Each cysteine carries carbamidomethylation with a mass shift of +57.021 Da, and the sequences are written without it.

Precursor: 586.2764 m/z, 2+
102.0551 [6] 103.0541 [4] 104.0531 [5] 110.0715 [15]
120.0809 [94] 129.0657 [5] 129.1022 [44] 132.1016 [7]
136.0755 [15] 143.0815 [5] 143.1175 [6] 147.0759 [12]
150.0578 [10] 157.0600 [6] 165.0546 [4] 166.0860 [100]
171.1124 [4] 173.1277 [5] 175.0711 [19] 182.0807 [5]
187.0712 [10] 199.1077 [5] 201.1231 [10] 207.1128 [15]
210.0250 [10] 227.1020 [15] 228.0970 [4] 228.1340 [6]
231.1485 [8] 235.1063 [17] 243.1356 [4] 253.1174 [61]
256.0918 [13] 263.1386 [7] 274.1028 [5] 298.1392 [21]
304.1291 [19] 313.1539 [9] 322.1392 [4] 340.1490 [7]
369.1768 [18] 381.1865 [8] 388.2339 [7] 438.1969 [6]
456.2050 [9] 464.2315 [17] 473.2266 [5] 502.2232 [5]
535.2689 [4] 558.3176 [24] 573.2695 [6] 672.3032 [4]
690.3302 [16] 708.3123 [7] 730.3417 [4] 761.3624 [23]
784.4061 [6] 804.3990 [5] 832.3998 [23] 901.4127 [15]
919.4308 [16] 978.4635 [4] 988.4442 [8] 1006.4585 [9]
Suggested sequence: KMGFPEAASSF (near certain, 99%)
PTMs: none
Elemental formula: C53H78N12O16S
Calculated monoisotopic mass: 1170.5379 Da
Precursor mass error: +0.3 ppm
Matched intensity: 64%
Backbone bonds with an ion: 6 of 10
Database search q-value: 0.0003
Protein's organism: Homo sapiens
Measured neutral mass: 1170.538 Da
Order taken from the database: K1-F4, P5-E6
Marked peaks:
* 102.0551 = immonium E
* 104.0531 = immonium M
* 120.0809 = immonium F
* 143.0815 = AA internal
* 147.0759 = SS-CO internal
* 157.0600 = SS-H2O internal
* 166.0860 = y1
* 175.0711 = SS internal
* 199.1077 = PE-CO internal
* 227.1020 = PE internal
* 235.1063 = y2-H2O
* 253.1174 = y2
* 298.1392 = PEA internal
* 322.1392 = y3-H2O
* 340.1490 = y3
* 369.1768 = PEAA internal
* 381.1865 = b7²⁺
* 456.2050 = PEAAS internal
* 464.2315 = b4
* 690.3302 = b6
* 708.3123 = y7
* 761.3624 = b7
* 804.3990 = a8
* 832.3998 = b8
* 901.4127 = b9-H2O
* 919.4308 = b9
* 978.4635 = a10
* 988.4442 = b10-H2O
* 1006.4585 = b10

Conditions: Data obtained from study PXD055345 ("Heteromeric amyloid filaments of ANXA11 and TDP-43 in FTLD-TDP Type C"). The sample was taken from Homo sapiens. Sample details: material: prefrontal cortex, sarkosyl-insoluble filament extract; clinical group: FTLD-TDP type C; extract: sarkosyl-insoluble, chymotrypsin digest; fraction: 1. The enzyme used for digestion was chymotrypsin. Mass spectrometer: Q Exactive Plus. Fragmentation method: HCD.